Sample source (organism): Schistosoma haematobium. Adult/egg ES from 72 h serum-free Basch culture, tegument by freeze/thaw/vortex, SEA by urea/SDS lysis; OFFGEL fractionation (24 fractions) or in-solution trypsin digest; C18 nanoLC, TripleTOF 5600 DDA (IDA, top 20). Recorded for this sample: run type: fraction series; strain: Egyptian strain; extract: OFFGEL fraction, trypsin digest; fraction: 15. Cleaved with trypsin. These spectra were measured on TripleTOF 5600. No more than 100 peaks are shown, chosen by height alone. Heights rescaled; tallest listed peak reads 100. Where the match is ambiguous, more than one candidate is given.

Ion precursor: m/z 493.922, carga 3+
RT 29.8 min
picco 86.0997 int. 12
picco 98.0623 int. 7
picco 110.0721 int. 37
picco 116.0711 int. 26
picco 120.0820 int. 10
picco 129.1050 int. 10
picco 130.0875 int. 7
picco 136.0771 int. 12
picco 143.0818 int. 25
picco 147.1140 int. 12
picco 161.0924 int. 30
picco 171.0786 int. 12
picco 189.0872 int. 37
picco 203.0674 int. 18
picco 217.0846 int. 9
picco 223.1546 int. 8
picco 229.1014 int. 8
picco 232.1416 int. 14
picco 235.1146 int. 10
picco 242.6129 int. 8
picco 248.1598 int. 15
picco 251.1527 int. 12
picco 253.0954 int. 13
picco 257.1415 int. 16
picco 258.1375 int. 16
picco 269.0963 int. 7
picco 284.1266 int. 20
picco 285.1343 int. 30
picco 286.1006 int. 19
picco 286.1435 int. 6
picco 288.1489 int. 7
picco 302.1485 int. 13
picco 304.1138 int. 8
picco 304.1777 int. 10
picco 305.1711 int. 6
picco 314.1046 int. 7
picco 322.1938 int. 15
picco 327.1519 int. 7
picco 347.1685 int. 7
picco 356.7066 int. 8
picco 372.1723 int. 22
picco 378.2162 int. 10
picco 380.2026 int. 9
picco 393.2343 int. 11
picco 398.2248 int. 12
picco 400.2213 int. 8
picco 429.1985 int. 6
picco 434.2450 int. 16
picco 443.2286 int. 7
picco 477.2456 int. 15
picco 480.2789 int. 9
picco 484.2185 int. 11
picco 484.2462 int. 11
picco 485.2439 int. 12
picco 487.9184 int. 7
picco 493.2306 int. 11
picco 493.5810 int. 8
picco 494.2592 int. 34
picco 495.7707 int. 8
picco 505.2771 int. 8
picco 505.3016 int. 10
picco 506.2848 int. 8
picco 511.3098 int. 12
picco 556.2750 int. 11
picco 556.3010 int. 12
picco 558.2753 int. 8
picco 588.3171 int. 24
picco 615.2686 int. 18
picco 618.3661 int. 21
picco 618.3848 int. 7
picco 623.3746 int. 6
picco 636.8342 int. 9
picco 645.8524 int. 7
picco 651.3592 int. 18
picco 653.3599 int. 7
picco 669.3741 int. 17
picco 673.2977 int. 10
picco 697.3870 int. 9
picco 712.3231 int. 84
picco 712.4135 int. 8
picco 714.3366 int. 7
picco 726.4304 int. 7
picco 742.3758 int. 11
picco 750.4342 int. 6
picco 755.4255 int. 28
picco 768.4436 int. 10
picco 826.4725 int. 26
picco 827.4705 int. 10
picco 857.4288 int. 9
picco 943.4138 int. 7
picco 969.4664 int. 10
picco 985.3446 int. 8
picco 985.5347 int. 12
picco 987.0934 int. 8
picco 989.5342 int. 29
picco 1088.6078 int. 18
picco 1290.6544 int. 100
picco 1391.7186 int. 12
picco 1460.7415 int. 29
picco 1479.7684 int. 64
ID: HFLIGTVPMHDGR (confidence 0.99)
PTMs: none; Cleavages seen: 9 of 12
Explained peaks: 86.0997 L/I immonium, 110.0721 H immonium, 120.0820 F immonium, 232.1416 y2, 242.6129 y4^2, 257.1415 a2, 285.1343 b2, 347.1685 y3, 380.2026 b3-H2O, 398.2248 b3, 484.2185 y4, 485.2439 y9^2, 487.9184 prec-H2O^3, 511.3098 b4, 615.2686 y5, 651.3592 b6-H2O, 669.3741 b6, 712.3231 y6, 750.4342 b7-H2O, 768.4436 b7, 969.4664 y9, 1479.7684 prec